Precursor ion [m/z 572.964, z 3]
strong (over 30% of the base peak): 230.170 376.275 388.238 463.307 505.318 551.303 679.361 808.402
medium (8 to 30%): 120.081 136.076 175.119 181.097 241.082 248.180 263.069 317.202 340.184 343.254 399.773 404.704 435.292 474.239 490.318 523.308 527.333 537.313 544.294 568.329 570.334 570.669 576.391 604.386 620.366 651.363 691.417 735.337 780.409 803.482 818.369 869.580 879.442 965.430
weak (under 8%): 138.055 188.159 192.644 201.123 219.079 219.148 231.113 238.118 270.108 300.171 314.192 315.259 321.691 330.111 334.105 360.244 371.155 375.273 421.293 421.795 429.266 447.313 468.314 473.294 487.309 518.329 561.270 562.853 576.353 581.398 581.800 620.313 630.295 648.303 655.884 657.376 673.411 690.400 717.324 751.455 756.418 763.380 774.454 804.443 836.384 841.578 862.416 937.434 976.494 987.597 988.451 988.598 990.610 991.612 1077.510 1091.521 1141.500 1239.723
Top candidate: [+229.1629]-SAYQEAM[+15.9949]DISK[+229.1629]
ID confidence: probable, 90%
PTMs: a TMT 6/10/11-plex tag on the N-terminus, oxidation on M7 and a TMT 6/10/11-plex tag on K11 | Calculated monoisotopic mass: 1715.8806 Da | Share of listed intensity explained: 49% | Bonds covered: 10 of 10 | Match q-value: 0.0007 | Protein: 14-3-3 protein sigma (SFN, P31947) | Location: 149-159 | Taxon: Homo sapiens | Order not fixed by the main ion series: none
Peak annotations:
376.275 → y1
463.307 → y2
576.391 → y3
691.417 → y4
317.202 → b1
388.238 → b2
551.303 → b3
679.361 → b4
808.402 → b5
879.442 → b6
1141.500 → b8
673.411 → y4-H2O
774.454 → y5-CH4SO
862.416 → b6-NH3
1077.510 → b8-CH4SO
360.244 → a2
523.308 → a3
651.363 → a4
780.409 → a5
334.105 → AM[+15.9949]D internal
136.076 → imm. Y
230.170 → intact tag

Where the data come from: The sample was sourced from Homo sapiens. The protease here was trypsin. Fragment spectra were generated by HCD and measured on Q Exactive.